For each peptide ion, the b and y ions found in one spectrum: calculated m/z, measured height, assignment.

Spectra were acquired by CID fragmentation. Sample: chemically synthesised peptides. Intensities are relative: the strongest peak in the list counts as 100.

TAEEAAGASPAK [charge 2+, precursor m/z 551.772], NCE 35
173.092(9.0) = b2
218.150(2.0) = y2
302.135(9.0) = b3
315.203(53.0) = y3
336.687(4.0) = y8^2
401.209(4.0) = y9^2
402.235(100.0) = y4
431.177(13.0) = b4
465.730(38.0) = y10^2
473.272(16.0) = y5
501.249(4.0) = y11^2
502.214(32.0) = b5
530.293(99.0) = y6
573.251(36.0) = b6
601.330(74.0) = y7
630.273(8.0) = b7
672.367(43.0) = y8
701.310(54.0) = b8
788.342(37.0) = b9
801.410(33.0) = y9
885.395(2.0) = b10
930.453(49.0) = y10
956.432(13.0) = b11

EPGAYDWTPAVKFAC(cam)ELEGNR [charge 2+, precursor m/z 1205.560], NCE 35
475.226(1.9) = y4
588.310(3.8) = y5
633.251(1.9) = b6
717.353(3.8) = y6
745.875(5.7) = y13^2
877.383(5.7) = y7
889.438(47.2) = y15^2
920.378(5.7) = b8
946.952(5.7) = y16^2
948.420(13.2) = y8
1017.431(1.9) = b9
1028.483(7.6) = y17^2
1064.002(1.9) = y18^2
1092.513(100.0) = y19^2
1095.489(20.8) = y9
1141.039(30.2) = y20^2
1187.537(58.5) = b11
1223.584(20.8) = y10
1322.652(5.7) = y11
1393.689(1.9) = y12
1490.742(60.4) = y13
1591.790(15.1) = y14
1777.869(15.1) = y15
1892.896(3.8) = y16

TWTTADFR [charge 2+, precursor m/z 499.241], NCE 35
288.134(38.0) = b2
322.187(13.0) = y2
389.182(4.0) = b3
437.214(3.0) = y3
448.717(2.0) = y7^2
490.230(100.0) = b4
508.251(4.0) = y4
561.267(1.0) = b5
609.299(12.0) = y5
676.294(6.0) = b6
710.347(77.0) = y6

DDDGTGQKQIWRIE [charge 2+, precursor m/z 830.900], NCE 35
403.110(2.0) = b4
417.246(19.0) = y3
473.199(1.0) = b9^2
486.785(2.0) = y7^2
504.157(4.0) = b5
529.741(1.0) = b10^2
550.814(1.0) = y8^2
561.179(3.0) = b6
579.325(18.0) = y9^2
603.325(35.0) = y4
622.781(3.0) = b11^2
629.849(3.0) = y10^2
658.359(100.0) = y11^2
689.237(6.0) = b7
700.831(23.0) = b12^2
715.873(41.0) = y12^2
716.409(80.0) = y5
757.373(22.0) = b13^2
773.386(73.0) = y13^2
817.332(7.0) = b8
844.468(25.0) = y6
945.391(11.0) = b9
972.562(20.0) = y7
1058.475(13.0) = b10
1100.621(5.0) = y8
1157.643(11.0) = y9
1244.554(8.0) = b11
1315.712(1.0) = y11
1400.655(1.0) = b12
1430.739(9.0) = y12

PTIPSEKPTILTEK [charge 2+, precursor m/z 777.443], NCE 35
276.155(1.0) = y2
312.192(4.0) = b3
377.203(5.0) = y3
409.245(1.0) = b4
490.287(5.0) = y4
573.324(3.0) = y10^2
589.345(1.0) = b11^2
603.371(2.0) = y5
621.851(100.0) = y11^2
625.319(5.0) = b6
639.869(1.0) = b12^2
678.393(35.0) = y12^2
704.419(3.0) = y6
728.917(5.0) = y13^2
753.414(7.0) = b7
801.472(25.0) = y7
929.567(15.0) = y8
1058.609(4.0) = y9
1064.599(5.0) = b10
1145.641(7.0) = y10
1177.683(6.0) = b11
1242.694(96.0) = y11
1278.730(3.0) = b12
1355.778(2.0) = y12
1407.773(3.0) = b13

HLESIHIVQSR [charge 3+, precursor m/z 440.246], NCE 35
175.119(3.0) = y1
251.150(16.0) = b2
262.151(3.0) = y2
301.685(3.0) = y5^2
359.188(100.0) = b6^2
370.214(27.0) = y6^2
380.193(2.0) = b3
390.210(19.0) = y3
415.730(29.0) = b7^2
426.756(2.0) = y7^2
465.264(4.0) = b8^2
467.225(4.0) = b4
470.272(6.0) = y8^2
489.278(78.0) = y4
529.293(17.0) = b9^2
534.793(33.0) = y9^2
572.809(1.0) = b10^2
580.309(25.0) = b5
591.336(38.0) = y10^2
602.362(61.0) = y5
717.368(16.0) = b6
739.421(4.0) = y6

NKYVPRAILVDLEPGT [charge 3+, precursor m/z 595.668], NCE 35
274.140(13.0) = y3
577.856(1.0) = b10^2
635.369(1.0) = b11^2
691.911(3.0) = b12^2
756.433(100.0) = b13^2
833.470(2.0) = b15^2

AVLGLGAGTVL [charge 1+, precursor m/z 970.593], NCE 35
511.324(6.2) = b6
517.298(9.4) = y6
582.361(12.5) = b7
639.382(12.5) = b8
687.404(12.5) = y8
740.430(34.4) = b9
800.488(18.8) = y9
839.499(100.0) = b10

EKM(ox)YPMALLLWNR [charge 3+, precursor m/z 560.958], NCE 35
175.119(4.0) = y1
289.162(9.0) = y2
294.666(3.0) = y4^2
333.152(1.0) = b5^2
351.208(5.0) = y5^2
398.672(2.0) = b6^2
407.750(5.0) = y6^2
434.191(2.0) = b7^2
443.269(3.0) = y7^2
475.241(100.0) = y3
490.733(24.0) = b8^2
508.789(1.0) = y8^2
547.275(52.0) = b9^2
588.325(62.0) = y4
603.817(84.0) = b10^2
696.856(15.0) = b11^2
701.409(18.0) = y5
753.878(3.0) = b12^2
776.412(1.0) = y12^2
796.337(2.0) = b6
814.493(3.0) = y6
867.374(3.0) = b7
885.531(2.0) = y7
980.458(5.0) = b8
1093.542(2.0) = b9

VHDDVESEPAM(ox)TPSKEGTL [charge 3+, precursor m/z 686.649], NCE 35
233.150(2.0) = y2
237.135(4.0) = b2
352.162(2.0) = b3
366.200(10.0) = y7^2
416.724(7.0) = y8^2
419.214(2.0) = y4
456.191(7.0) = b8^2
467.188(3.0) = b4
490.242(5.0) = y9^2
504.717(6.0) = b9^2
525.760(2.0) = y10^2
540.236(9.0) = b10^2
547.309(4.0) = y5
566.257(48.0) = b5
574.287(100.0) = y11^2
613.753(30.0) = b11^2
634.341(8.0) = y6
638.808(5.0) = y12^2
664.277(62.0) = b12^2
695.299(9.0) = b6
731.393(48.0) = y7
746.845(4.0) = y14^2
756.320(4.0) = b14^2
782.332(5.0) = b7
796.380(2.0) = y15^2
820.367(6.0) = b15^2
832.441(16.0) = y8
884.888(7.0) = b16^2
911.374(79.0) = b8
913.399(29.0) = b17^2
963.923(74.0) = b18^2
979.477(6.0) = y9
1050.514(2.0) = y10
1079.464(9.0) = b10
1147.566(3.0) = y11
1226.499(3.0) = b11
1327.547(4.0) = b12

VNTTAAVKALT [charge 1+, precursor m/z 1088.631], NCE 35
432.282(4.0) = y4
531.350(2.0) = y5
558.288(4.0) = b6
602.387(2.0) = y6
657.357(10.0) = b7
673.424(1.0) = y7
774.472(1.0) = y8
785.452(4.0) = b8
856.489(46.0) = b9
875.520(1.0) = y9
969.573(100.0) = b10

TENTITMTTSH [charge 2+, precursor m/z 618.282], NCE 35
231.098(13.0) = b2
243.109(1.0) = y2
344.156(5.0) = y3
345.140(4.0) = b3
445.204(15.0) = y4
446.188(13.0) = b4
503.237(7.0) = y9^2
559.272(29.0) = b5
567.758(2.0) = y10^2
576.245(16.0) = y5
660.320(5.0) = b6
677.292(100.0) = y6
790.376(20.0) = y7
791.360(8.0) = b7
891.424(9.0) = y8
892.408(5.0) = b8
1005.467(37.0) = y9
1080.488(4.0) = b10

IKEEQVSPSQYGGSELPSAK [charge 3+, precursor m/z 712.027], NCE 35
242.186(1.0) = b2
305.182(3.0) = y3
322.684(2.0) = y6^2
366.200(2.0) = y7^2
371.229(2.0) = b3
402.235(39.0) = y4
407.719(2.0) = b7^2
456.245(2.0) = b8^2
499.761(5.0) = b9^2
500.271(5.0) = b4
504.753(19.0) = y10^2
515.319(21.0) = y5
563.791(17.0) = b10^2
568.783(3.0) = y11^2
612.299(7.0) = y12^2
628.330(9.0) = b5
644.361(17.0) = y6
645.322(55.0) = b11^2
660.825(48.0) = y13^2
673.833(13.0) = b12^2
702.344(6.0) = b13^2
704.341(29.0) = y14^2
727.398(49.0) = b6
731.393(14.0) = y7
745.860(7.0) = b14^2
753.875(9.0) = y15^2
788.415(44.0) = y8
810.381(19.0) = b15^2
814.430(42.0) = b7
817.905(6.0) = y16^2
845.436(100.0) = y9
866.923(44.0) = b16^2
882.426(2.0) = y17^2
911.483(1.0) = b8
915.449(3.0) = b17^2
946.947(3.0) = y18^2
994.484(6.0) = b19^2
998.515(8.0) = b9
1008.500(39.0) = y10
1010.995(7.0) = y19^2
1126.574(17.0) = b10
1136.558(3.0) = y11
1223.590(2.0) = y12
1289.637(2.0) = b11
1320.643(2.0) = y13